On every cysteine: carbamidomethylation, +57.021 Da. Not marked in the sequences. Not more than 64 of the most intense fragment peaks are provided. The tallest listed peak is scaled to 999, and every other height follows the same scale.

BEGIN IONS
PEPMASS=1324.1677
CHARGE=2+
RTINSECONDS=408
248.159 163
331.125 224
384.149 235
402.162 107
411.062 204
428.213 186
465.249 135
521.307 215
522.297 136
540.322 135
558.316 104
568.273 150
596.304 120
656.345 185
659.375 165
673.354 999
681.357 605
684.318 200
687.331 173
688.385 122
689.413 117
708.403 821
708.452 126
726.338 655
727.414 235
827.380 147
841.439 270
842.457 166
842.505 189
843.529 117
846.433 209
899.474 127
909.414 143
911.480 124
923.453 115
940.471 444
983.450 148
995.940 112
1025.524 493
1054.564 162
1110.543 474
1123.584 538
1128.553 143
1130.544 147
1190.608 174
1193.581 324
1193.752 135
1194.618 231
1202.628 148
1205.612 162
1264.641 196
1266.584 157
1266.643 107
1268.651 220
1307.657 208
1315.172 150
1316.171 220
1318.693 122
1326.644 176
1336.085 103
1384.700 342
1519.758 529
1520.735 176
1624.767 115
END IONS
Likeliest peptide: DGASAPQVTLSTPSAAPAPSPAPAQETK
Certainty: highly likely
Other candidates: -
PTMs: none | Calculated monoisotopic mass: 2646.3137 Da | Precursor error: +2.7 ppm | Cleavages seen: 13 of 27 | Residues the ladder does not order: G2-A3, P6-V8, S11-T12, P13-A15, A16-A18, P19-S20, P21-A22, P23-E26, T27-K28
Marked peaks:
- 248.159: y2
- 673.354: y6
- 841.439: y8
- 1025.524: y10
- 1264.641: y13
- 1519.758: y16
- 1123.584: y23(2+)
- 1202.628: y25(2+)
- 1266.643: y27(2+)
- 331.125: b4
- 402.162: b5
- 726.338: b8
- 827.380: b9
- 940.471: b10
- 1128.553: b12
- 384.149: b5-H2O
- 923.453: b10-NH3
- 1110.543: b12-H2O
- 1315.172: p-H2O(2+)

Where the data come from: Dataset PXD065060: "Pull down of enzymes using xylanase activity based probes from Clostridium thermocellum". The biological source of the sample is Acetivibrio thermocellus DSM 2360. Enzymatic digestion was performed using trypsin. MS instrument: timsTOF HT.